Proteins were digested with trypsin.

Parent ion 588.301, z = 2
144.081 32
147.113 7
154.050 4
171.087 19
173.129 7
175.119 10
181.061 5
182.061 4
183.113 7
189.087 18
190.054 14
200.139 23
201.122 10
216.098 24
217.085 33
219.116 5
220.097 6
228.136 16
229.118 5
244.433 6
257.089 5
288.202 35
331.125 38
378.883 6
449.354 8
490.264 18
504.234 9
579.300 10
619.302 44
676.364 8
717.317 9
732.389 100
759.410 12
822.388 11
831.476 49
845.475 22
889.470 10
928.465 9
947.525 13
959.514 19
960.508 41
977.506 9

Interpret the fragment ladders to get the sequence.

With a charge of 2+, the precursor at m/z 588.301 amounts to 1174.587 Da as a neutral molecule.

y ions read from the C-terminal end; the starting point is water plus a proton (19.018):
y1 175.119: +156.101 = R
y2 288.202: +113.083 = L/I
y4 490.264: +202.062 = a gap (could be A + M, or C + V, or D + S, in either order)
y5 619.302: +129.038 = E
y6 732.389: +113.087 = L/I
y7 845.475: +113.086 = L/I
y8 959.514: +114.039 = N
Delta (MH+ - last y): 216.08 = a gap (could be C + L/I, or D + T, or E + S, in either order)

The b series goes from the N-terminus, and its starting value is a proton (1.007):
b2 217.085: +216.078 = a gap (could be C + L/I, or D + T, or E + S, in either order)
b3 331.125: +114.040 = N

Combined: [216.078 Da]NLLE[202.062 Da]LR. These steps give only the mass of each gap. L is written for L/I.

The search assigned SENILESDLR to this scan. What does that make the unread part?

SE weighs 216.075, for the gap of 216.078.
SD weighs 202.059, for the gap of 202.062.
The peptide's calculated mass is 1174.583 Da.

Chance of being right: 99%
Ions assigned: {"y1+ +R": 175.119, "y2+ +L": 288.202, "y4+ +SD": 490.264, "y5+ +E": 619.302, "y6+ +L": 732.389, "y7+ +I": 845.475, "y8+ +N": 959.514, "b2+ +SE": 217.085, "b3+ +N": 331.125, "a2+": 189.087, "precursor-H2O++": 579.300, "int NI-CO": 200.139, "int DL-CO": 201.122, "int NI": 228.136, "int DL": 229.118}